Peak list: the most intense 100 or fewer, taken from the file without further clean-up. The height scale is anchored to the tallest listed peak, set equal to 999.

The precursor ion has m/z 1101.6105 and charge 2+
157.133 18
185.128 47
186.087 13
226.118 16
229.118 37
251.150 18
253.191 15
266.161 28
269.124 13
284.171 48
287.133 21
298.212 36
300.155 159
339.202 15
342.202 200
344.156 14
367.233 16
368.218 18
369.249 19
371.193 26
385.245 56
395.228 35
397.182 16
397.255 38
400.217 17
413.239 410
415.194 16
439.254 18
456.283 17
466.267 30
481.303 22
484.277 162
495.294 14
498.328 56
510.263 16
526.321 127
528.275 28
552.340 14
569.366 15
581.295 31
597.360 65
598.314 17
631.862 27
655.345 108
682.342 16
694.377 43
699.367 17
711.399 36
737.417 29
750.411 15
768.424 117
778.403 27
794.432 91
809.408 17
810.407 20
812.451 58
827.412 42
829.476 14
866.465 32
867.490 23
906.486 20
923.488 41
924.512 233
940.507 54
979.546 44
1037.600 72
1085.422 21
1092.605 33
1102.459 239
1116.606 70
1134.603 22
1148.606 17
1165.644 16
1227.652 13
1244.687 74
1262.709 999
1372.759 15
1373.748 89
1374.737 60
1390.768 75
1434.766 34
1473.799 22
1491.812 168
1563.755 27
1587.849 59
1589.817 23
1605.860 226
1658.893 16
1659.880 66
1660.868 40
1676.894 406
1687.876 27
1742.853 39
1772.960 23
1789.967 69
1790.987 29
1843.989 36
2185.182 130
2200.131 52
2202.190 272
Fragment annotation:
284.171,y(2)
397.255,y(3)
655.345,y(5)
768.424,y(6)
867.490,y(7)
924.512,y(8)
1037.600,y(9)
1262.709,y(11)
631.862,y(11)(2+)
1390.768,y(12)
1491.812,y(13)
1605.860,y(14)
1789.967,y(16)
229.118,b(2)
342.202,b(3)
413.239,b(4)
526.321,b(5)
597.360,b(6)
711.399,b(7)
812.451,b(8)
940.507,b(9)
266.161,y(2)-18
750.411,y(6)-18
1244.687,y(11)-18
1372.759,y(12)-18
1373.748,y(12)-17
1473.799,y(13)-18
1587.849,y(14)-18
1772.960,y(16)-17
1843.989,y(17)-17
395.228,b(4)-18
694.377,b(7)-17
794.432,b(8)-18
923.488,b(9)-17
1658.893,b(16)-18
1659.880,b(16)-17
385.245,a(4)
498.328,a(5)
569.366,a(6)
1092.605,p-18(2+)
157.133,internal LA-28
185.128,internal LA
186.087,internal AN
226.118,internal QP
251.150,internal LH
269.124,internal ANT-18
287.133,internal ANT
298.212,internal LAI
300.155,internal DLA
339.202,internal PQI
344.156,internal NTQ
369.249,internal LAIA
400.217,internal IANT
415.194,internal ANTQ
495.294,internal PQIGV
Ranked matches:
#1 LDLAIANTQPQIGVLEELHK | 99%
PTMs: none
Molecular formula: C98H164N26O31
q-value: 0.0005
Protein match: Uncharacterized protein (NEMVEDRAFT_v1g243534, A7S8C3)
Protein positions: 174-193
Protein's organism: Nematostella vectensis

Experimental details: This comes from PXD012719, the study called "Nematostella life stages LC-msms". Species: Nematostella vectensis. Cleaved with trypsin. Acquired on Q Exactive. Fragment m/z values are singly charged equivalents where a charge could be assigned, and as recorded otherwise.